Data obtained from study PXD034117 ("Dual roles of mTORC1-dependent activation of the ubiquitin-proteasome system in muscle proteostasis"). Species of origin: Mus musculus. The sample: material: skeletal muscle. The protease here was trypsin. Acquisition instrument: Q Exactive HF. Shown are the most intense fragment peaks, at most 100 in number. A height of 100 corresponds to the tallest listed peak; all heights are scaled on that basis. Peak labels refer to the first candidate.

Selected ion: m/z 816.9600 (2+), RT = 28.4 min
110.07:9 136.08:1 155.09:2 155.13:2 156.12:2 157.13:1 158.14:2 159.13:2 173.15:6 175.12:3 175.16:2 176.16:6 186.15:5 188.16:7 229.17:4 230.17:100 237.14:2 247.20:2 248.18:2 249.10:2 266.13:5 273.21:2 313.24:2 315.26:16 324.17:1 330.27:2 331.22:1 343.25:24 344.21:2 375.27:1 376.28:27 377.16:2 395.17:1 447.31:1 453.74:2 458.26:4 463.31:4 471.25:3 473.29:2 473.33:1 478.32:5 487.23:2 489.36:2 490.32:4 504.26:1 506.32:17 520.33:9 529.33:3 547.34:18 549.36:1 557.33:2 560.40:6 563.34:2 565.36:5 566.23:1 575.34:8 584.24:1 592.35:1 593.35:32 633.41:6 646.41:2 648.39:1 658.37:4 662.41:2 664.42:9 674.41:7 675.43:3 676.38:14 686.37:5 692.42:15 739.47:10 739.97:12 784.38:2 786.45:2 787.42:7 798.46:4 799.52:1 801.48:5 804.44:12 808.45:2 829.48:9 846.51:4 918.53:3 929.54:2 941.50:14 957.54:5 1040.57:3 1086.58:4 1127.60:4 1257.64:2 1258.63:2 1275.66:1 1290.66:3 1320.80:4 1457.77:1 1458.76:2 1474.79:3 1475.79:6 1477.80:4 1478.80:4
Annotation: 376.28 (y1 +K[+229.1629]); 490.32 (y2 +N); 547.34 (y3 +G); 676.38 (y4 +E); 804.44 (y5 +Q); 941.50 (y6 +H); 471.25 (y6²⁺); 1040.57 (y7 +V); 1127.60 (y8 +S); 1290.66 (y9 +Y); 343.25 (b1 +[+229.1629]-L); 506.32 (b2 +Y); 593.35 (b3 +S); 692.42 (b4 +V); 829.48 (b5 +H); 957.54 (b6 +Q); 1086.58 (b7 +E); 1257.64 (b9 +GN); 473.29 (y2-NH3); 529.33 (y3-H2O); 658.37 (y4-H2O); 787.42 (y5-NH3); 575.34 (b3-H2O); 674.41 (b4-H2O); 315.26 (a1); 478.32 (a2); 565.36 (a3); 664.42 (a4); 801.48 (a5); 929.54 (a6); 808.45 (prec-NH3²⁺); 237.14 (internal VH); 266.13 (internal HQ); 324.17 (internal SVH); 377.16 (internal HQE-H2O); 395.17 (internal HQE); 487.23 (internal YSVH); 110.07 (immonium H); 136.08 (immonium Y); 230.17 (intact tag)
Rank 1: [+229.1629]-LYSVHQEGNK[+229.1629]
Confidence: confident, 99%
Mods: a TMT 6/10/11-plex tag on the N-terminus and a TMT 6/10/11-plex tag on K10 | Calculated mass: 1631.9037 Da | Precursor error: +1.1 ppm | Matched intensity: 69% | Bond coverage: 9 of 9 | Order taken from the database: none